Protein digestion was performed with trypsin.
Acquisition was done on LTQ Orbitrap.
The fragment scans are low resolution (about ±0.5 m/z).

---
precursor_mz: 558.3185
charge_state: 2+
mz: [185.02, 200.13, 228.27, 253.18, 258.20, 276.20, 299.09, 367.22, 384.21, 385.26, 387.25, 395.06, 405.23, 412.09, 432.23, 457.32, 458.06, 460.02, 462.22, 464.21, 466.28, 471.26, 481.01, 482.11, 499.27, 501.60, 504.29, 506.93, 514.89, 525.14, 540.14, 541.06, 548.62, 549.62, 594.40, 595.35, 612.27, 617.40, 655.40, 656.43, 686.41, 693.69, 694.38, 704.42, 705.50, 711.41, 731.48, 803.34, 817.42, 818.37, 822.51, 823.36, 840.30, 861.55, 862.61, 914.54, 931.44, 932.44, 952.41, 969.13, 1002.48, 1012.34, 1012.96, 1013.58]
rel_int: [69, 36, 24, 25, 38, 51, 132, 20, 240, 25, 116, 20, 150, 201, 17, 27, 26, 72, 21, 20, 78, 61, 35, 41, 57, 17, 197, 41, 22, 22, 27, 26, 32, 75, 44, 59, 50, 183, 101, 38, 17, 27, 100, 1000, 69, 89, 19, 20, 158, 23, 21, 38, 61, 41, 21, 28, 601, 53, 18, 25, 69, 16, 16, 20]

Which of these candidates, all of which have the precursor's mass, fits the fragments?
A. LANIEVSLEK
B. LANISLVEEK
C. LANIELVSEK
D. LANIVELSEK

LANISLVEEK, listed as B.

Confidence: 99%
Fragment annotation: 276.20 = y_2; 405.23 = y_3; 504.29 = y_4; 617.40 = y_5; 704.42 = y_6; 817.42 = y_7; 931.44 = y_8; 1002.48 = y_9; 185.02 = b_2; 299.09 = b_3; 412.09 = b_4; 499.27 = b_5; 612.27 = b_6; 711.41 = b_7; 840.30 = b_8; 258.20 = y_2-H2O; 387.25 = y_3-H2O; 914.54 = y_8-NH3; 594.40 = b_6-H2O; 595.35 = b_6-NH3; 694.38 = b_7-NH3; 822.51 = b_8-H2O; 823.36 = b_8-NH3; 384.21 = a_4; 471.26 = a_5; 705.50 = y_6 M+1; 818.37 = y_7 M+1; 932.44 = y_8 M+1